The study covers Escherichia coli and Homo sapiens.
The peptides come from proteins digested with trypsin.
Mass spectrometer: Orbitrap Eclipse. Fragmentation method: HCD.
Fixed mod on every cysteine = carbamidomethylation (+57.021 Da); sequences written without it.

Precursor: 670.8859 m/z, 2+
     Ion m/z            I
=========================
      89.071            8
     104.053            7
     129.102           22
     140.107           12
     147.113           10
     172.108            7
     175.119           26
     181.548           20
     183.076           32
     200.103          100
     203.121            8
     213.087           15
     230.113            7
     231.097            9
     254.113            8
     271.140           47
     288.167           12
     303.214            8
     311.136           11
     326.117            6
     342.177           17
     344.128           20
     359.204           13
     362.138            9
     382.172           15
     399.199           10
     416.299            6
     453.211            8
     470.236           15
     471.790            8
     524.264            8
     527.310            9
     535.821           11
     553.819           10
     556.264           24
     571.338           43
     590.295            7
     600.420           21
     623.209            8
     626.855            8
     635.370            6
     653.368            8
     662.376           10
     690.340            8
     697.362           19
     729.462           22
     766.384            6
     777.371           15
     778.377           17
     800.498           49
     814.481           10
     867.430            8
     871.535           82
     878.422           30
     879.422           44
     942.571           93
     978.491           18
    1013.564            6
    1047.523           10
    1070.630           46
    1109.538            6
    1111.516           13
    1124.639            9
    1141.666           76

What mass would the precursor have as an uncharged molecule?
Applying (m/z − 1.00728) × 2 yields 1339.757 Da.

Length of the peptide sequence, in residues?
The peptide has 12 residues.

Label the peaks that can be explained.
[(129.102, "y1-H2O"), (147.113, "y1"), (172.108, "a2"), (183.076, "b2-NH3"), (200.103, "b2"), (254.113, "b3-NH3"), (271.140, "b3"), (303.214, "y2"), (342.177, "int(AQAA)"), (382.172, "b4-NH3"), (399.199, "b4"), (416.299, "y3"), (453.211, "b5-NH3"), (470.236, "b5"), (471.790, "y8++"), (527.310, "y9-NH3++"), (535.821, "y9++"), (571.338, "y10++"), (600.420, "y4"), (626.855, "y11-NH3++"), (635.370, "y11++"), (662.376, "parent-NH3++"), (729.462, "y5"), (800.498, "y6"), (871.535, "y7"), (942.571, "y8"), (1070.630, "y9"), (1124.639, "y10-NH3"), (1141.666, "y10")]

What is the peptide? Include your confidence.
AQAQAAAEK[Propionyl]LRK (high)

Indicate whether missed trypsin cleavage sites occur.
1, on the C-terminal side of R11.